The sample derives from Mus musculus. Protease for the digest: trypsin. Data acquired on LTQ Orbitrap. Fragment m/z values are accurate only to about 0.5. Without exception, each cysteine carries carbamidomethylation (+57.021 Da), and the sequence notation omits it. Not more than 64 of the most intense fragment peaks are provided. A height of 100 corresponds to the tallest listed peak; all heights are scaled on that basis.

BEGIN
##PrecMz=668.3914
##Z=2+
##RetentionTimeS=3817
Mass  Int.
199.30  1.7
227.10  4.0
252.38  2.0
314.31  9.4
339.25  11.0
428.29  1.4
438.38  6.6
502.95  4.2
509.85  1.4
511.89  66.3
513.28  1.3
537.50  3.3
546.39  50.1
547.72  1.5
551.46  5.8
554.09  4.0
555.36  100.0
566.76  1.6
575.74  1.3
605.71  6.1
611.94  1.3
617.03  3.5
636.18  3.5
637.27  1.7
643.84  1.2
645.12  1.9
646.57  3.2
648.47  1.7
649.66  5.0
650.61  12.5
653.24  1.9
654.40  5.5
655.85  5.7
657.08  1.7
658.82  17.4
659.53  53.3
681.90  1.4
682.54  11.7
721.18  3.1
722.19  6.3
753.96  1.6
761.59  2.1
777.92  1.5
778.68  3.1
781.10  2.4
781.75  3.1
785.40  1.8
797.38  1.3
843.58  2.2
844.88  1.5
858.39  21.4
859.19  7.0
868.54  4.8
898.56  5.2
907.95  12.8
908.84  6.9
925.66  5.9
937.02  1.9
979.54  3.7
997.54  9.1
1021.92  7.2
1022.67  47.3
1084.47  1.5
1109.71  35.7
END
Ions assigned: 339.25: y3 +SAR[Label:13C(6)], 438.38: y4 +V, 551.46: y5 +L, 682.54: y6 +M, 868.54: y8 +SV, 925.66: y9 +G, 1022.67: y10 +P, 511.89: y10++, 1109.71: y11 +S, 314.31: b3 +LLS, 555.36: b6 +PGS, 654.40: b7 +V, 898.56: b9 +ML, 997.54: b10 +V, 546.39: y11-H2O++, 537.50: b6-H2O, 659.53: p-H2O++
Proposed peptide: LLSPGSVMLVSAR[Label:13C(6)]
Estimated confidence: very strong, 99%
PTMs: a heavy SILAC label on R13
Monoisotopic mass: 1334.7687 Da
Mass error: -0.4 ppm
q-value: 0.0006
Source protein: Sepiapterin reductase (Spr, Q64105)
Species: Mus musculus
Measured neutral mass: 1334.768 Da
Residues the ladder does not order: S11-R13